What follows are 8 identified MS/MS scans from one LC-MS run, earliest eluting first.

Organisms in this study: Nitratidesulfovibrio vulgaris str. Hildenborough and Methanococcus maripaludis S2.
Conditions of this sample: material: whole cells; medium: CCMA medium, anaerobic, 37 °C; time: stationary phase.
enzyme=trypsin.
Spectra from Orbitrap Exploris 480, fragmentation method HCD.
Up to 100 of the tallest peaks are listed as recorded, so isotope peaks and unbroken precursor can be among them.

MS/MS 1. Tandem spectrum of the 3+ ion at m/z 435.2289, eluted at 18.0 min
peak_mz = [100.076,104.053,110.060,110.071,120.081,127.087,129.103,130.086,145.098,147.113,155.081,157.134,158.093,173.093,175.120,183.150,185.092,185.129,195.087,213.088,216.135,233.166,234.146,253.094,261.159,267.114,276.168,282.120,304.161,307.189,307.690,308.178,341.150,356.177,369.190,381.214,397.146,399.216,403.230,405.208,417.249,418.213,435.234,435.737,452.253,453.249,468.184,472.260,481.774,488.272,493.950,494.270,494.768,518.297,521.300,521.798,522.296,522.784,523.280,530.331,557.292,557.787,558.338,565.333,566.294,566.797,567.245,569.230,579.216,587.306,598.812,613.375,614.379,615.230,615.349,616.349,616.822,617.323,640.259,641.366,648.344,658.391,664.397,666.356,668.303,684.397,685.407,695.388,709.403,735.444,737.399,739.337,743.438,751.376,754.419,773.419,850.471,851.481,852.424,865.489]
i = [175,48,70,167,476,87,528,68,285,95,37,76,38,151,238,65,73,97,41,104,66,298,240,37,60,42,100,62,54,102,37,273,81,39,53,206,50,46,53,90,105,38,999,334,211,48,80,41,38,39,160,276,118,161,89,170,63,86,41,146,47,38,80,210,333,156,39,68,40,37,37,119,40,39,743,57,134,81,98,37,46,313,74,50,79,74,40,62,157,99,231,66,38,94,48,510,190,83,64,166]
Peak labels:
y1-H2O: 129.103
F immonium: 120.081
y11²⁺: 566.294
a2: 145.098
y9²⁺: 494.270
y2: 234.146
y4: 452.253
y5: 565.333
y3: 381.214
y8: 850.471
H immonium: 110.071
y11²⁺ iso1: 566.797
b2: 173.093
y12²⁺: 616.822
y9²⁺ iso1: 494.768
y7: 735.444
y1: 147.113
y10²⁺: 522.784
y8 iso1: 851.481
y12²⁺ iso1: 617.323
y6: 664.397
y1-NH3: 130.086
b6: 569.230
y2-H2O: 216.135
b8: 739.337
b9: 852.424
internal SGH: 282.120
internal SGHD: 397.146
y11-H2O²⁺: 557.292
b2-H2O: 155.081
Interpretation: ATSGHDAVLAFSK, almost certain
Monoisotopic mass: 1302.6568 Da; Precursor error: +6.2 ppm; Bond coverage: 12 of 12; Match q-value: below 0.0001; Stretches of unproven order: none

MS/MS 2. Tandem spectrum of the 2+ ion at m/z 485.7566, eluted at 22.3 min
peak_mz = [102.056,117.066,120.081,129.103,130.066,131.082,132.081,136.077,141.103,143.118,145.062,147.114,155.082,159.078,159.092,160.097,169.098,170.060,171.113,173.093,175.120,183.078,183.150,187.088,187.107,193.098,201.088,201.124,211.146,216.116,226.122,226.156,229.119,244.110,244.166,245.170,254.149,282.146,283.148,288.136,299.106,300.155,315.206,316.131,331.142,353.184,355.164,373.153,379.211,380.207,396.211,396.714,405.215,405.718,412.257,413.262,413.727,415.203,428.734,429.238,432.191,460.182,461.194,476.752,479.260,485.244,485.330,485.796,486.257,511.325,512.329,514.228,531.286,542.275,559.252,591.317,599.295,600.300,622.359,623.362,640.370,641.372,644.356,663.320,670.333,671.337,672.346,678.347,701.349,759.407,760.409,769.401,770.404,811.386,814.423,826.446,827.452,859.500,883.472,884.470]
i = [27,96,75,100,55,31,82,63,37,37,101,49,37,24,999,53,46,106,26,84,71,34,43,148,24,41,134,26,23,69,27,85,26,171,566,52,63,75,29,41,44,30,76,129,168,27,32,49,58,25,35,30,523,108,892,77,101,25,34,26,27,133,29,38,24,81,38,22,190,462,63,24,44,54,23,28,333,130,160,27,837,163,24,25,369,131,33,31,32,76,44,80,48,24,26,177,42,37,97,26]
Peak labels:
W immonium: 159.092
y4: 412.257
y6: 640.370
y2: 244.166
y7-NH3²⁺: 405.215
y5: 511.325
y7: 826.446
internal GW: 244.110
b3: 331.142
y6 iso1: 641.372
y6-H2O: 622.359
b4: 460.182
internal WE: 316.131
y7-NH3²⁺ iso1: 405.718
y7²⁺: 413.727
b2: 145.062
y1-H2O: 129.103
y8: 883.472
a2: 117.066
y2-H2O: 226.156
y4 iso1: 413.262
y3: 315.206
internal GW-CO: 216.116
y5 iso1: 512.329
W immonium iso1: 160.097
y2 iso1: 245.170
internal GWE: 373.153
y1: 147.114
internal PA: 169.098
y7 iso1: 827.452
internal WE-CO: 288.136
parent-H2O²⁺: 476.752
internal PA-CO: 141.103
E immonium: 102.056
y6-H2O iso1: 623.362
a4: 432.191
internal EV: 229.119
y8 iso1: 884.470
internal EV-CO: 201.124
internal WEV: 415.203
b5: 559.252
Interpretation: SGWEVPAPK, almost certain
Monoisotopic mass: 969.4920 Da; Precursor error: +6.9 ppm; Bond coverage: 8 of 8; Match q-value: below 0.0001; Stretches of unproven order: none

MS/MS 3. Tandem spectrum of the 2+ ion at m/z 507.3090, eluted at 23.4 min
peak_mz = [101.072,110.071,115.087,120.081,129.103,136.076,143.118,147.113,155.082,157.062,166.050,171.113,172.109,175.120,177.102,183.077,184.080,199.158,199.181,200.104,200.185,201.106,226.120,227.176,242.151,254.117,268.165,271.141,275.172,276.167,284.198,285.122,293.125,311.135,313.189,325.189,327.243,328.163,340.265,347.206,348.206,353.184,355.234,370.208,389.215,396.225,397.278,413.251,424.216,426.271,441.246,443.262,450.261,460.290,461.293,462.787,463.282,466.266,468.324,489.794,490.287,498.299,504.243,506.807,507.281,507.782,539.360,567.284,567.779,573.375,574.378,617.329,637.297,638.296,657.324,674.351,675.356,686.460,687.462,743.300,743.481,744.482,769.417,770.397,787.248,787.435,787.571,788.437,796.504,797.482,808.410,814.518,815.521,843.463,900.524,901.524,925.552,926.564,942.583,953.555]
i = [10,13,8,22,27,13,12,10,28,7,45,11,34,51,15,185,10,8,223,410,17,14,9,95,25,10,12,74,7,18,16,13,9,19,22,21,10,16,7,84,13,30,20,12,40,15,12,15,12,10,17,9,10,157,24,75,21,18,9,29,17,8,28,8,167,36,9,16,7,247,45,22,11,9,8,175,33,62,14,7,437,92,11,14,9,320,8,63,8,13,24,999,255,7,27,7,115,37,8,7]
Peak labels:
y8: 814.518
y7: 743.481
b2: 200.104
y8 iso1: 815.521
y5: 573.375
internal LL-CO: 199.181
b2-NH3: 183.077
y4: 460.290
y9-NH3: 925.552
internal LL: 227.176
y7 iso1: 744.482
y3: 347.206
y9-H2O²⁺: 462.787
b3: 271.141
y6: 686.460
y1: 175.120
y5 iso1: 574.378
y9-NH3 iso1: 926.564
a2: 172.109
internal AGL: 242.151
y4 iso1: 461.293
y9-NH3²⁺: 463.282
internal AGLL: 355.234
b4-NH3: 311.135
y2: 276.167
internal LL-CO iso1: 200.185
b5: 441.246
internal GLL: 284.198
b4: 328.163
a5: 413.251
y6 iso1: 687.462
b2 iso1: 201.106
y3 iso1: 348.206
internal QAGL: 370.208
b5-NH3: 424.216
internal GL-CO: 143.118
internal GL: 171.113
Q immonium: 101.072
b3-NH3: 254.117
b2-NH3 iso1: 184.080
y4-NH3: 443.262
y9: 942.583
y8-H2O: 796.504
Interpretation: AQAGLLLATR, highly likely
Monoisotopic mass: 1012.6029 Da; Precursor error: +0.5 ppm; Bond coverage: 9 of 9; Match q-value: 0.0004; Stretches of unproven order: none

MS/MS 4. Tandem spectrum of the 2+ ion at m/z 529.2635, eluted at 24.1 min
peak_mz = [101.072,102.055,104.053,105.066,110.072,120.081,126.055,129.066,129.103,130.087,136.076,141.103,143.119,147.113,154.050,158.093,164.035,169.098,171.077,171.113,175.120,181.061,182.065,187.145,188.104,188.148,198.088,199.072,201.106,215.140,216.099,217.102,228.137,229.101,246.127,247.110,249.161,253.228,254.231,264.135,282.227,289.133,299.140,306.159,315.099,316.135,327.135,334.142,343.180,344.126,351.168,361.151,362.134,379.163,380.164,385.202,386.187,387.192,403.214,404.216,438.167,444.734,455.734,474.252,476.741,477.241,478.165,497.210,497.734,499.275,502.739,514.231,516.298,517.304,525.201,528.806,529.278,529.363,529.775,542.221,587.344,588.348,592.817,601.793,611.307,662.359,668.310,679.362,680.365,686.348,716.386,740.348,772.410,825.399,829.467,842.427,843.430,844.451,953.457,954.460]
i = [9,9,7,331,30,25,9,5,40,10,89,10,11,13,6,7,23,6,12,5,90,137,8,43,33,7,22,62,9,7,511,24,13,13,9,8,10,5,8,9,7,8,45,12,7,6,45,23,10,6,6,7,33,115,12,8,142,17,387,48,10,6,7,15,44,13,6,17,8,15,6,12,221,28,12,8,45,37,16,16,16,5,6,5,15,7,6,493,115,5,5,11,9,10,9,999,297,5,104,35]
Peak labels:
y6: 842.427
b2: 216.099
y5: 679.362
y3: 403.214
y6 iso1: 843.430
y4: 516.298
y3-NH3: 386.187
y5 iso1: 680.365
b3: 379.163
y7-NH3: 953.457
y1: 175.120
Y immonium: 136.076
b2-NH3: 199.072
y3 iso1: 404.216
internal YY: 327.135
internal YY-CO: 299.140
y7-NH3 iso1: 954.460
a2: 188.104
b3-NH3: 362.134
y4 iso1: 517.304
b2 iso1: 217.102
b2-H2O: 198.088
y3-NH3 iso1: 387.192
y4-NH3: 499.275
internal PM: 229.101
y2: 306.159
b3 iso1: 380.164
b4-NH3: 525.201
y6-NH3: 825.399
internal PM-CO: 201.106
Q immonium: 101.072
y3-H2O: 385.202
y2-NH3: 289.133
b3-H2O: 361.151
y1-NH3: 158.093
M immonium: 104.053
a3: 351.168
Interpretation: SQYYIPMR, almost certain
Monoisotopic mass: 1056.5063 Da; Precursor error: +5.9 ppm; Bond coverage: 6 of 7; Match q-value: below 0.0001; Stretches of unproven order: S1-Q2

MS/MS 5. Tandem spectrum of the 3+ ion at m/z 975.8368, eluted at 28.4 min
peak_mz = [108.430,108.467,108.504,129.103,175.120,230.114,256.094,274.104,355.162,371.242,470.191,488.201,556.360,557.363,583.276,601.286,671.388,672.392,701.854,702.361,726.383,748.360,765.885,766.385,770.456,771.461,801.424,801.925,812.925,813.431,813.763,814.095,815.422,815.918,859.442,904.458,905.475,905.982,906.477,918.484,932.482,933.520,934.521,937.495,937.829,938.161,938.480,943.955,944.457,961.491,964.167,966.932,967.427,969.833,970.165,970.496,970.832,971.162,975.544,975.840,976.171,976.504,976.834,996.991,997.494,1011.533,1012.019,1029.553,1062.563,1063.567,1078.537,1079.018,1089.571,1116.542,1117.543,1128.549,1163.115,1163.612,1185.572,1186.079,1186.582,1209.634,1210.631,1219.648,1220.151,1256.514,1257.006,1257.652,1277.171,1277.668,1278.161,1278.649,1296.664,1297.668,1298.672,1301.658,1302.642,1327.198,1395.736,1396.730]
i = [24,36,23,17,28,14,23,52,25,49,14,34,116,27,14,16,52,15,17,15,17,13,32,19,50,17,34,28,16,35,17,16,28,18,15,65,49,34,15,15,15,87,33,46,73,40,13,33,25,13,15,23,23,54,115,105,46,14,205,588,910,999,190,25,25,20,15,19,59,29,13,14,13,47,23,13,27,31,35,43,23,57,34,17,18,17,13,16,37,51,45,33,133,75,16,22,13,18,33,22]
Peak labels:
parent³⁺ iso2: 976.504
parent³⁺ iso1: 976.171
parent³⁺: 975.840
parent³⁺ iso3: 976.834
y11: 1296.664
y5: 556.360
parent-NH3³⁺: 970.165
parent-NH3³⁺ iso1: 970.496
y8: 933.520
y11 iso1: 1297.668
y25³⁺ iso1: 937.829
b8: 904.458
y9: 1062.563
y10: 1209.634
parent-H2O³⁺: 969.833
y6: 671.388
b3: 274.104
y22²⁺ iso1: 1277.668
y7: 770.456
y16²⁺: 905.475
y3: 371.242
b10: 1116.542
y25³⁺: 937.495
parent-NH3³⁺ iso2: 970.832
y22²⁺ iso2: 1278.161
b21²⁺ iso1: 1186.079
y25³⁺ iso2: 938.161
y22²⁺: 1277.171
b21²⁺: 1185.572
y10 iso1: 1210.631
b5: 488.201
y16²⁺ iso1: 905.982
y12: 1395.736
y8 iso1: 934.521
b14²⁺: 765.885
y20²⁺ iso1: 1163.612
y9 iso1: 1063.567
y1: 175.120
b15²⁺: 815.422
y5 iso1: 557.363
y20²⁺: 1163.115
b18²⁺ iso1: 997.494
b4-H2O: 355.162
b18²⁺: 996.991
b21²⁺ iso2: 1186.582
b3-H2O: 256.094
b10 iso1: 1117.543
b12: 1301.658
y12 iso1: 1396.730
y18²⁺: 1011.533
b14²⁺ iso1: 766.385
b15²⁺ iso1: 815.918
y21²⁺ iso1: 1220.151
b13²⁺: 701.854
y7 iso1: 771.461
y21²⁺: 1219.648
y11 iso2: 1298.672
b6: 601.286
y14²⁺: 812.925
b13²⁺ iso1: 702.361
y16²⁺ iso2: 906.477
y24³⁺: 918.484
y6 iso1: 672.392
b5-H2O: 470.191
b6-H2O: 583.276
internal TQ: 230.114
parent-NH3³⁺ iso3: 971.162
y19²⁺: 1089.571
b7: 748.360
Interpretation: DGTVDIFRPDGKTQVSFEYVDGKPVR, almost certain
Monoisotopic mass: 2924.4668 Da; Precursor error: +7.4 ppm; Bond coverage: 21 of 25; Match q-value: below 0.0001; Stretches of unproven order: P9-D10, G11-K12, G22-K23, P24-V25

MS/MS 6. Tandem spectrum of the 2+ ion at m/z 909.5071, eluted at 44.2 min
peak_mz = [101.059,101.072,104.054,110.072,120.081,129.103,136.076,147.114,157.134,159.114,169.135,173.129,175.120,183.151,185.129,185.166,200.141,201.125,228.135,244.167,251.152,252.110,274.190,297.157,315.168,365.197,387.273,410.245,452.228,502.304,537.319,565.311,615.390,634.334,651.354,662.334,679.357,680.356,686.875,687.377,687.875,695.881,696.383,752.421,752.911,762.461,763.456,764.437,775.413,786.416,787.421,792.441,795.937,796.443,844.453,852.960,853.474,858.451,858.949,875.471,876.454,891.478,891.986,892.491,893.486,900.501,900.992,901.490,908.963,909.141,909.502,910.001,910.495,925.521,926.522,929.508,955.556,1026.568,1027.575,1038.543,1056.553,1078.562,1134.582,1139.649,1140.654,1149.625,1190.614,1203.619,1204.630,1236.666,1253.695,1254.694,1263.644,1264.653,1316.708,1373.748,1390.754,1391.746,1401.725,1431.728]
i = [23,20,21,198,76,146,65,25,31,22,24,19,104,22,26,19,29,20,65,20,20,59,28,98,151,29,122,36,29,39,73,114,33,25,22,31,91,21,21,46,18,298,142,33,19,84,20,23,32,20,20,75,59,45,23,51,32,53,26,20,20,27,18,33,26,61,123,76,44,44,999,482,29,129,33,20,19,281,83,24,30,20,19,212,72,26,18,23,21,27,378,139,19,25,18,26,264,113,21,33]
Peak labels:
parent²⁺: 909.502
parent²⁺ iso1: 910.001
y10: 1253.695
y11²⁺: 695.881
y8: 1026.568
y11: 1390.754
y9: 1139.649
H immonium: 110.072
b3: 315.168
y11²⁺ iso1: 696.383
y10 iso1: 1254.694
y7: 925.521
parent-NH3²⁺: 900.992
y3: 387.273
b5: 565.311
y11 iso1: 1391.746
y1: 175.120
b3-H2O: 297.157
b6: 679.357
y6: 762.461
y8 iso1: 1027.575
F immonium: 120.081
parent-NH3²⁺ iso1: 901.490
b7: 792.441
a5: 537.319
y9 iso1: 1140.654
b2: 228.135
Y immonium: 136.076
parent-H2O²⁺: 900.501
y13²⁺: 795.937
internal HN: 252.110
y14²⁺: 852.960
y13²⁺ iso1: 796.443
y4: 502.304
b4-H2O: 410.245
b12: 1431.728
y12²⁺: 752.421
y7 iso1: 926.522
y5: 615.390
b7-NH3: 775.413
b6-NH3: 662.334
b9: 1056.553
internal IHN: 365.197
parent²⁺ iso2: 910.495
a2: 200.141
internal NSIH: 452.228
y2: 274.190
y10-NH3: 1236.666
b9-H2O: 1038.543
b10: 1203.619
y14-NH3²⁺: 844.453
b10 iso1: 1204.630
y11-H2O²⁺: 686.875
b6 iso1: 680.356
internal SI: 201.125
b8-H2O: 875.471
b8-NH3: 876.454
internal IH: 251.152
internal SI-CO: 173.129
b11: 1316.708
Interpretation: LNSIHNLTYFLDLVR, almost certain
Monoisotopic mass: 1816.9836 Da; Precursor error: +8.8 ppm; Bond coverage: 14 of 14; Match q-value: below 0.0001; Stretches of unproven order: none

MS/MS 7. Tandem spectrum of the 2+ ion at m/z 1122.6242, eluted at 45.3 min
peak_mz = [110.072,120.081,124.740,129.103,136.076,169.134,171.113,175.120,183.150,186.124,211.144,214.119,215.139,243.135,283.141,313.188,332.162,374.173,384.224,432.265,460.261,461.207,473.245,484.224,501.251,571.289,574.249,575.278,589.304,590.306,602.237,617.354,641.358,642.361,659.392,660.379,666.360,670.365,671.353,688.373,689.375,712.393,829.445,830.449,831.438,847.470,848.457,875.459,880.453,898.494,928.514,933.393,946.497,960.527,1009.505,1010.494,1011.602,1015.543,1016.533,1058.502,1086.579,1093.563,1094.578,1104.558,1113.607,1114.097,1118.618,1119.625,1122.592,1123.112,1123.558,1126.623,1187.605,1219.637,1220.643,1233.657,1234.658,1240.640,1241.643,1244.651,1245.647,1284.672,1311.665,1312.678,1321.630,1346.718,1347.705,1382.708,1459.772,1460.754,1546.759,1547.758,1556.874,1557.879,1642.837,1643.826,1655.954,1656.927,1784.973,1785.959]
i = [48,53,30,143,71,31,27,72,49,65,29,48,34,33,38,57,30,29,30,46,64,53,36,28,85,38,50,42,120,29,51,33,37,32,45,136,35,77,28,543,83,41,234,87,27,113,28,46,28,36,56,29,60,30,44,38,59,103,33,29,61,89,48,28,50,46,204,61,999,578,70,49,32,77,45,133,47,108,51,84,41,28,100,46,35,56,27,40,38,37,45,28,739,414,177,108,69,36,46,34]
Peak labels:
y14: 1556.874
b6: 688.373
y14 iso1: 1557.879
b15²⁺: 829.445
y10: 1118.618
a6: 660.379
y11: 1233.657
b5: 589.304
y7: 847.470
b6 iso1: 689.375
b6-H2O: 670.365
y1: 175.120
Y immonium: 136.076
y15: 1655.954
b4: 460.261
y10 iso1: 1119.625
b9: 1011.602
y12: 1346.718
internal SMIE: 461.207
parent-H2O²⁺: 1113.607
internal PL-CO: 183.150
b10: 1126.623
y11 iso1: 1234.658
y16: 1784.973
a4: 432.265
b5-H2O: 571.289
internal MIEV: 473.245
b8: 898.494
internal TL: 215.139
internal IE: 243.135
internal SMI: 332.162
internal PL: 211.144
internal MIE: 374.173
b5 iso1: 590.306
b6-NH3: 671.353
b12: 1284.672
internal LG: 171.113
Interpretation: KSMIEVPLIDGTLPYEILGR, almost certain
Monoisotopic mass: 2243.2235 Da; Precursor error: +4.6 ppm; Bond coverage: 10 of 19; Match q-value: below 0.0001; Stretches of unproven order: K1-I4, P7-L8, G11-T12, P14-Y15, E16-G19

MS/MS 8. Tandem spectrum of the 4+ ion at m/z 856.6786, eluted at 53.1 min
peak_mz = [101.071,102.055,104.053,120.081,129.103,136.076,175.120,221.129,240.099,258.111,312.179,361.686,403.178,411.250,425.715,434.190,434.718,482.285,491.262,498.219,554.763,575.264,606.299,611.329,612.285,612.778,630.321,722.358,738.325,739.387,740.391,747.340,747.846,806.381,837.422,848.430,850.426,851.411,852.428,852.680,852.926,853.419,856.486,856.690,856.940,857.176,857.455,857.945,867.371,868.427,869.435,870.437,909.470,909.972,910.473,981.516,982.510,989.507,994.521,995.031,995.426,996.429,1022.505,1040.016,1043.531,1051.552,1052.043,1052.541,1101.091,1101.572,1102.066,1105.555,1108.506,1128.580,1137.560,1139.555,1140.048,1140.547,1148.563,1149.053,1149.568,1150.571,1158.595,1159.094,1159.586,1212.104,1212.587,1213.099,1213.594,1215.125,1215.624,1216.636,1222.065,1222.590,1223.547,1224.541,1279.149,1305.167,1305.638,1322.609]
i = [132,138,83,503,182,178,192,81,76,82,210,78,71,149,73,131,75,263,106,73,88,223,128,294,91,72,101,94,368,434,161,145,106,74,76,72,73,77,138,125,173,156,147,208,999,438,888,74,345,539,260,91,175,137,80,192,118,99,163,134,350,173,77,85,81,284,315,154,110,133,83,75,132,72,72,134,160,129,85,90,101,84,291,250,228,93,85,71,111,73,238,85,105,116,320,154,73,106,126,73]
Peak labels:
y7: 868.427
F immonium: 120.081
y6: 739.387
b6: 738.325
b8: 995.426
b7: 867.371
b10: 1223.547
y5: 611.329
y20²⁺: 1158.595
y18²⁺: 1051.552
y4: 482.285
y7 iso1: 869.435
y20²⁺ iso1: 1159.094
y10: 1215.624
y20²⁺ iso2: 1159.586
b5: 575.264
y2: 312.179
y8: 981.516
y1: 175.120
Y immonium: 136.076
y15²⁺: 909.470
y14²⁺: 852.926
b8 iso1: 996.429
y17²⁺: 994.521
y6 iso1: 740.391
b20-H2O²⁺ iso1: 1140.048
b10 iso1: 1224.541
y3: 411.250
b13²⁺: 747.340
parent-NH3⁴⁺: 852.428
E immonium: 102.055
y15²⁺ iso1: 909.972
b20-H2O²⁺: 1139.555
b9: 1108.506
Q immonium: 101.071
b7²⁺: 434.190
b20-H2O²⁺ iso2: 1140.547
parent-NH3⁴⁺ iso1: 852.680
y19²⁺: 1101.091
y8²⁺: 491.262
b13²⁺ iso1: 747.846
y6-NH3: 722.358
y7 iso2: 870.437
b10²⁺: 612.285
b9²⁺: 554.763
y10 iso1: 1216.636
b20²⁺: 1148.563
M immonium: 104.053
internal EQ: 258.111
y15²⁺ iso2: 910.473
y6-NH3²⁺: 361.686
y7-NH3: 851.411
internal EQ-H2O: 240.099
y7²⁺: 434.718
b11: 1322.609
y7-H2O: 850.426
b8²⁺: 498.219
y22²⁺: 1279.149
y21²⁺: 1215.125
y7-H2O²⁺: 425.715
y9: 1128.580
b3: 403.178
Interpretation: RMDATYEQLDVNGILKETMSFLEQEAVHR, almost certain
Monoisotopic mass: 3422.6599 Da; Precursor error: +7.4 ppm; Bond coverage: 22 of 28; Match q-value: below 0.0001; Stretches of unproven order: R1-D3, A4-T5, K16-M19